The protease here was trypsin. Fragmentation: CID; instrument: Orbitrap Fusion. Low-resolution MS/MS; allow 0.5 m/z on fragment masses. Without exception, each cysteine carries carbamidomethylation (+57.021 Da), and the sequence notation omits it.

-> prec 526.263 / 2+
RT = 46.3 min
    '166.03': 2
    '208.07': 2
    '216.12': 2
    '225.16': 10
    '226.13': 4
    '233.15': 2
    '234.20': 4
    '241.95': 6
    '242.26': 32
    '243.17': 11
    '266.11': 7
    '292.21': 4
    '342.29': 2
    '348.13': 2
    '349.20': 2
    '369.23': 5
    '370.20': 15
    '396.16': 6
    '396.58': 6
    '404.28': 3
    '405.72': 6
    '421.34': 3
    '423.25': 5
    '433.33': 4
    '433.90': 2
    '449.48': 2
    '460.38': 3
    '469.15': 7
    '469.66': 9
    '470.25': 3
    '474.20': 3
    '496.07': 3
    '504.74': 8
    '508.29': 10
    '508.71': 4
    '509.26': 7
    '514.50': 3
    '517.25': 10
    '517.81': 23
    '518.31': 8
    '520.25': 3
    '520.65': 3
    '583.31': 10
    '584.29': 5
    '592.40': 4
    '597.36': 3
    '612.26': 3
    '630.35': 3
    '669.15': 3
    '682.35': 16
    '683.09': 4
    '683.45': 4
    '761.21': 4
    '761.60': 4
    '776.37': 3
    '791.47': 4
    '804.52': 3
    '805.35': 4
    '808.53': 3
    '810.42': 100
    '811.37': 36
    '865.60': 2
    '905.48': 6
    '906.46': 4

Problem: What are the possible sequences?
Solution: IQQVCFEK
P(correct): 0.99

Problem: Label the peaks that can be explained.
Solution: 423.25 = y3, 583.31 = y4, 682.35 = y5, 810.42 = y6, 469.66 = y7^2, 242.26 = b2, 370.20 = b3, 776.37 = b6, 905.48 = b7, 225.16 = b2-17, 612.26 = b5-17, 342.29 = a3, 517.25 = prec-18^2, 584.29 = y4 M+1, 811.37 = y6 M+1, 906.46 = b7 M+1

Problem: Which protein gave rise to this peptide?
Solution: NAD(P)-binding domain-containing protein (AB1Y20_003706, A0AB34J5E6), residues 174 to 181.

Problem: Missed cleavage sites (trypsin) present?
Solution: Missed sites: 0.